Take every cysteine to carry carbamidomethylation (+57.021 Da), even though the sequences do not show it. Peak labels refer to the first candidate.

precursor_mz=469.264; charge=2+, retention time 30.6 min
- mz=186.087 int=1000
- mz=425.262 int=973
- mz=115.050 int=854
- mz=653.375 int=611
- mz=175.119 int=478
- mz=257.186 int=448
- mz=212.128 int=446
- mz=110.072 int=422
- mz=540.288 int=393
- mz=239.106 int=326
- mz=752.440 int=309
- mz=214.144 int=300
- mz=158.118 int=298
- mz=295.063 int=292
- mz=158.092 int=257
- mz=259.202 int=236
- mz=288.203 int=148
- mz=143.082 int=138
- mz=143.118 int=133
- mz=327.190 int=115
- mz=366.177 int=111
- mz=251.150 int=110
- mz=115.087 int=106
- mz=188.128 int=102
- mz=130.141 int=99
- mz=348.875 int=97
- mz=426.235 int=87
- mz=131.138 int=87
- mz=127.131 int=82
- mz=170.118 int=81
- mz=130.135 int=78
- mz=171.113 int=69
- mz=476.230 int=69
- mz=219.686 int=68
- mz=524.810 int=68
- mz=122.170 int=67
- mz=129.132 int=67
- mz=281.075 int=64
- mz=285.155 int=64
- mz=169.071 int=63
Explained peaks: H immonium (110.07), b1 (115.05), internal AV-CO (143.12), a2 (158.09), internal AV (171.11), y1 (175.12), b2 (186.09), internal HL (251.15), b3 (285.16), y2 (288.20), y5 2+ (327.19), internal LDH (366.18), y3 (425.26), y4 (540.29), y5 (653.38), y6 (752.44)
ID: [+43.0058]-AAVLDHLR - very strong, 99%
Formula: C40H68N14O12
Intensity explained: 62%
Bonds covered: 7 of 7
Protein match: Integrator complex subunit 5 (INTS5, Q6P9B9)
Protein positions: 71-78
Species: Homo sapiens
Precursor neutral mass: 936.513 Da
Residues whose order the peaks leave open: none

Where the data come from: In terms of species, the sample is from Homo sapiens. Experimental condition: strain: U1810; material: lung cancer cell line cells; time: 32 h after transfection; method: TMT-10plex, HiRIEF, Q Exactive. Proteins were cut into peptides with trypsin. The technique used to fragment the peptides was HCD.